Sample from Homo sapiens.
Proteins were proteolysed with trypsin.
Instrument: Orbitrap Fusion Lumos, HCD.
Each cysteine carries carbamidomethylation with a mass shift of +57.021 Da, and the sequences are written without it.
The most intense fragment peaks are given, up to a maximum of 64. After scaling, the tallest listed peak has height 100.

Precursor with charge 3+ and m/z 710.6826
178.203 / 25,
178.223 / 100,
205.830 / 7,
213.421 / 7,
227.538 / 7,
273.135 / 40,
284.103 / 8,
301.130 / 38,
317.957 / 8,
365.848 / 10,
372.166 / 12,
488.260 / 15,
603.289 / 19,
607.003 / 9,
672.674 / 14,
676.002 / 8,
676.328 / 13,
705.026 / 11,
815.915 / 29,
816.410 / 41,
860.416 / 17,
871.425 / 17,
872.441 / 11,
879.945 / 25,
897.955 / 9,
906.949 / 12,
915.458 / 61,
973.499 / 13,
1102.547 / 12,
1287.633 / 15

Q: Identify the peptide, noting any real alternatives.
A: NWAQTK(gg)NAELEKDAQNR
Confidence in the match: 99%
Could also be: none

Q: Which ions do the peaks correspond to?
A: 915.46: y15^2 | 816.41: y13^2 13C | 273.14: a2 | 301.13: b2 | 815.92: y13^2 | 879.95: y14^2 | 603.29: y5 | 871.43: y14-17^2 | 860.42: y7 | 488.26: y4 | 1287.63: y11 | 973.50: y8 | 906.95: y15-17^2 | 372.17: b3 | 1102.55: y9 | 284.10: b2-17

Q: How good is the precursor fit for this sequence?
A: Compared with the calculated m/z (710.6823), the error amounts to +0.5 ppm.

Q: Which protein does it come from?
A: Transcriptional regulator QRICH1 (QRICH1, Q2TAL8), residues 484 to 500.